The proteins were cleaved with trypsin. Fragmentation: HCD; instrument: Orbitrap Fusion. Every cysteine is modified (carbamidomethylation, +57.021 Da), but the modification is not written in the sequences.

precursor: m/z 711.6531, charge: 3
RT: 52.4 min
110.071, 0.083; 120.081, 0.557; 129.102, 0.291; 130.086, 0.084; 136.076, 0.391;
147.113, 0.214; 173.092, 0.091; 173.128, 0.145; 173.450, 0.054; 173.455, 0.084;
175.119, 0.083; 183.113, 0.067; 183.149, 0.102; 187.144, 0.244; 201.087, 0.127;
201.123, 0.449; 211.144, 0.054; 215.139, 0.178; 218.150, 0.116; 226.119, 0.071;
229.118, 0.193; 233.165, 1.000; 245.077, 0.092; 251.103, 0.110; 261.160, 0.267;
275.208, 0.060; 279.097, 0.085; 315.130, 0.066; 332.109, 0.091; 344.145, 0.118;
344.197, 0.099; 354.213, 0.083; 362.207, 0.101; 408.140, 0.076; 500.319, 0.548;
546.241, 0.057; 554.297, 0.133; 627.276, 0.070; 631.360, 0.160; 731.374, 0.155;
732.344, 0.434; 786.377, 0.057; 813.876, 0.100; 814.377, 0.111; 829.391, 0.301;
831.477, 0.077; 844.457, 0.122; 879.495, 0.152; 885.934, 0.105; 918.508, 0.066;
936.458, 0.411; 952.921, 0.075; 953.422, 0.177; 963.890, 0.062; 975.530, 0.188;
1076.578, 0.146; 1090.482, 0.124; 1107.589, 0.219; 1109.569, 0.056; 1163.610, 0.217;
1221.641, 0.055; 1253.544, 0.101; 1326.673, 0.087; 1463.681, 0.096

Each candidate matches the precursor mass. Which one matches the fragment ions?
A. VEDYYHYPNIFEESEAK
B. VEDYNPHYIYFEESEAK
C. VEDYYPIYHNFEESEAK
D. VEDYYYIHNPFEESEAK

The answer is C. How many b and y ions does each candidate match? 8 for A, 6 for B, 12 for C and 8 for D.

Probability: 99%
Marked peaks: 110.071 immonium H | 120.081 immonium F | 129.102 y1-H2O | 130.086 y1-NH3 | 136.076 immonium Y | 147.113 y1 | 201.123 a2 | 218.150 y2 | 229.118 b2 | 344.145 b3 | 408.140 internal-EDY | 546.241 y5-NH3 | 627.276 y10²⁺ | 732.344 y12²⁺ | 813.876 y13²⁺ | 814.377 y13²⁺ M+1 | 952.921 y15²⁺ | 953.422 y8 | 1090.482 y9 | 1253.544 y10 | 1463.681 y12
Likely co-fragmented peptide: FITLSDEYSTGSSIMPQKK, charge 3, m/z 711.36; its peaks: 261.160 b2 | 275.208 y2 | 362.207 b3 | 500.319 y4 | 631.360 y5 | 831.477 y7 | 918.508 y8 | 975.530 y9 | 1076.578 y10 | 1163.610 y11 | 1326.673 y12